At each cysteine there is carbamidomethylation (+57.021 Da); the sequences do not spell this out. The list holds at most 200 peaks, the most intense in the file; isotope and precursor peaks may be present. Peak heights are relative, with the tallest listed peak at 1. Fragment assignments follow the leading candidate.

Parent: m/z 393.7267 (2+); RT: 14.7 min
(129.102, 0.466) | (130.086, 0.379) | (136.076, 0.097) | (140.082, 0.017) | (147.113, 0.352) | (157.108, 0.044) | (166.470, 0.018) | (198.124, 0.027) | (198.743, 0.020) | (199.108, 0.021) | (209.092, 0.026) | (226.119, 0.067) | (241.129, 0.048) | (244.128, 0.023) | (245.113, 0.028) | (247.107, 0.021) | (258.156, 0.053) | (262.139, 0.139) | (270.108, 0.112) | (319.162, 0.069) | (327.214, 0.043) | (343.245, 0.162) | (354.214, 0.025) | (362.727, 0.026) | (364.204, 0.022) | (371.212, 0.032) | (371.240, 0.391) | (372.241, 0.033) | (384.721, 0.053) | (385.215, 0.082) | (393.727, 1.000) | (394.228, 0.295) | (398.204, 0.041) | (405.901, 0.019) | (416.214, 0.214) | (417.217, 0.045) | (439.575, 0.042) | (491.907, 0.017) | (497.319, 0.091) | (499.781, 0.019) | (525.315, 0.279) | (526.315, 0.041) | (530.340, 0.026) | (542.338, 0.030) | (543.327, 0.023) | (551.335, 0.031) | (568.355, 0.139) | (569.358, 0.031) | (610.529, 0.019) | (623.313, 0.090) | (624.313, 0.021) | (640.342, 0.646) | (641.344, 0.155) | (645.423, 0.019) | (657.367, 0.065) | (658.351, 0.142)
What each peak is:
m/z 129.102: y1-H2O
m/z 130.086: y1-NH3
m/z 147.113: y1
m/z 241.129: b2-NH3
m/z 244.128: y2-H2O
m/z 245.113: y2-NH3
m/z 258.156: b2
m/z 262.139: y2
m/z 270.108: internal-PGD
m/z 319.162: y3
m/z 343.245: a3
m/z 354.214: b3-NH3
m/z 371.240: b3
m/z 372.241: b3+i
m/z 384.721: parent-H2O^2
m/z 385.215: parent-NH3^2
m/z 393.727: parent^2
m/z 394.228: parent^2+i
m/z 398.204: y4-H2O
m/z 416.214: y4
m/z 417.217: y4+i
m/z 497.319: a5
m/z 525.315: b5
m/z 526.315: b5+i
m/z 623.313: b6-NH3
m/z 624.313: b6-NH3+i
m/z 640.342: b6
m/z 641.344: b6+i
Proposed peptide: RTLPGDK 0.99
Chemical formula: C33H59N11O11
Monoisotopic mass: 785.4396 Da
Error: -0.9 ppm
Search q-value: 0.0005
Protein's organism: Trichoplusia ni

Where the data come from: Material from Trichoplusia ni was analysed. The proteins had been digested by trypsin. Instrument: Orbitrap Exploris 480; fragmentation: HCD.